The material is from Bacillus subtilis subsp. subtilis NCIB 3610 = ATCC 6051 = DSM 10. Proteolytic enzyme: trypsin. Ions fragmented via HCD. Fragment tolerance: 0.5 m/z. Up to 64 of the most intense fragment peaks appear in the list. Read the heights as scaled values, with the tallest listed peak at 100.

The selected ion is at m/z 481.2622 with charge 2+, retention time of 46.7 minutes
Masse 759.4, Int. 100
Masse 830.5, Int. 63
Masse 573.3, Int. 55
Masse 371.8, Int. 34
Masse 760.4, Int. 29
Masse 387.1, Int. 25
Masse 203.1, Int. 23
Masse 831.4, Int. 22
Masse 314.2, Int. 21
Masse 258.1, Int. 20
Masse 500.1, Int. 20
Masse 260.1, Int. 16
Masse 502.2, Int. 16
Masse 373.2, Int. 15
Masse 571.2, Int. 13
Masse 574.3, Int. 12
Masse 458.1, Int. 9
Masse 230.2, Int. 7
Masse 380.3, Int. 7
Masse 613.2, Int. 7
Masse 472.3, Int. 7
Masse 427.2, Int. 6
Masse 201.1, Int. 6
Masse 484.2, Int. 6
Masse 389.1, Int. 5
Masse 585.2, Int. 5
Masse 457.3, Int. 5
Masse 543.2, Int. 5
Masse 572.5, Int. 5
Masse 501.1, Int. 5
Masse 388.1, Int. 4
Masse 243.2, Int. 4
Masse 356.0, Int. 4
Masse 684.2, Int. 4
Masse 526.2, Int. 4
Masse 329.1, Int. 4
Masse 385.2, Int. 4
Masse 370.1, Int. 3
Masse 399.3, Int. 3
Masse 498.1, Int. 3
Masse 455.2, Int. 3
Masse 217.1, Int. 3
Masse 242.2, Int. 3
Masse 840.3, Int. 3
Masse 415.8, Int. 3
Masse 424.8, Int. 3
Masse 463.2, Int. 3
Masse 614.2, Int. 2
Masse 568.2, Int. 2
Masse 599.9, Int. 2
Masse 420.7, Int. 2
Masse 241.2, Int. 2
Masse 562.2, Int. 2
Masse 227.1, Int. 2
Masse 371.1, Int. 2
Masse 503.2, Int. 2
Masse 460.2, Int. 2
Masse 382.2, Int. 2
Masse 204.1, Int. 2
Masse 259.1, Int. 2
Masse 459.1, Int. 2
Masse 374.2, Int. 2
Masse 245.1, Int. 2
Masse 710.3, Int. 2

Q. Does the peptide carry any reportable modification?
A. Negative.

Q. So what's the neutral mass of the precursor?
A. 960.510 Da; that is (m/z − 1.00728) times 2.

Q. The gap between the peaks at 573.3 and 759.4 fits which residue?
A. They sit 186.1 apart, and that matches tryptophan (W) (residue mass 186.1).

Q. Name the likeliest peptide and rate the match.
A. MAWAELIK
How sure: very strong

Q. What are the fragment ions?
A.
260.1,y2
373.2,y3
502.2,y4
573.3,y5
759.4,y6
830.5,y7
203.1,b2
389.1,b3
460.2,b4
571.2,b5-H2O
684.2,b6-H2O
374.2,y3 M+1
503.2,y4 M+1
574.3,y5 M+1
760.4,y6 M+1
831.4,y7 M+1